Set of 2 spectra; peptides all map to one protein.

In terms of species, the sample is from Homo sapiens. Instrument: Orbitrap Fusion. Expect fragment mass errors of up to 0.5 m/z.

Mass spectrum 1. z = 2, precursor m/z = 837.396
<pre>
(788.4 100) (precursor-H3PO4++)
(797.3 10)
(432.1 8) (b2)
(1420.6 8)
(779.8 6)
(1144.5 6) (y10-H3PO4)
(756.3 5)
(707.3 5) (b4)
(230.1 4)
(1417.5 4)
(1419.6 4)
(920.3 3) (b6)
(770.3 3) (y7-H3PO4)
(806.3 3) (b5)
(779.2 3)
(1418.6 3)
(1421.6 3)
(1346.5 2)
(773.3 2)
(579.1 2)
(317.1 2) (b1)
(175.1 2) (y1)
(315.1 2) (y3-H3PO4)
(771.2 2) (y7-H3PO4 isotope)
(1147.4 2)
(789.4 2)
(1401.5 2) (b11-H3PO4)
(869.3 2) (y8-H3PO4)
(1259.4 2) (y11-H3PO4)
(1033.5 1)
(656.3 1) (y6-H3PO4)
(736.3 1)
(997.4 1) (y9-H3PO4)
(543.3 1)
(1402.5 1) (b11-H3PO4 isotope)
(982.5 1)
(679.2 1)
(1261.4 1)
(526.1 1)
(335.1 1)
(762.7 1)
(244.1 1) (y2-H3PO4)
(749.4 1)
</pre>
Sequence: [TMT6plex]-SDFQVNLNNAS[Phospho]R, confident, 99%

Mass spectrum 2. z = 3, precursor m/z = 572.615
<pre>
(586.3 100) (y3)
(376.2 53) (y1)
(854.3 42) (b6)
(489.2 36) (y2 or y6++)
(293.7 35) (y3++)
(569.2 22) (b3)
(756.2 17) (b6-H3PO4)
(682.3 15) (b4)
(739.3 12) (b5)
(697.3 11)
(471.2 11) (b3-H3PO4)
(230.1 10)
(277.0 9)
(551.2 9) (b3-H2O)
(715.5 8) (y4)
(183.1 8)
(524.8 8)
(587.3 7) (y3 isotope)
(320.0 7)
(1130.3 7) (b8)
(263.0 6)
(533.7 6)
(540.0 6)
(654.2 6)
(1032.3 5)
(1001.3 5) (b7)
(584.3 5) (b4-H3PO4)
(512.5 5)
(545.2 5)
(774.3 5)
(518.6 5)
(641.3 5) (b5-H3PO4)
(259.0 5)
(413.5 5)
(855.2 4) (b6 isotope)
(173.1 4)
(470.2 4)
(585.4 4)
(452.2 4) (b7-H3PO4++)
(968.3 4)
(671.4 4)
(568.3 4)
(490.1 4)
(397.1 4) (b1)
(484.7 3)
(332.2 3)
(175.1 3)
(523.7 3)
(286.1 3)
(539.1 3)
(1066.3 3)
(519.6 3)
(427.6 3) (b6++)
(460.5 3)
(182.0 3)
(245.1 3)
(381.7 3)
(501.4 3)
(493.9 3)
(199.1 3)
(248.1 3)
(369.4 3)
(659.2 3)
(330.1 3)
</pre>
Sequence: [TMT6plex]-S[Phospho]GDLGDM[Oxidation]EPLK[TMT6plex], confident, 99%

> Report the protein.
Catenin delta-1 (CTNND1, O60716).

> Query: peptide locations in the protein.
SDFQVNLNNASR (847-858), SGDLGDMEPLK (920-930).

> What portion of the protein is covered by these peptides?
covered=23; length=968 residues; coverage=2%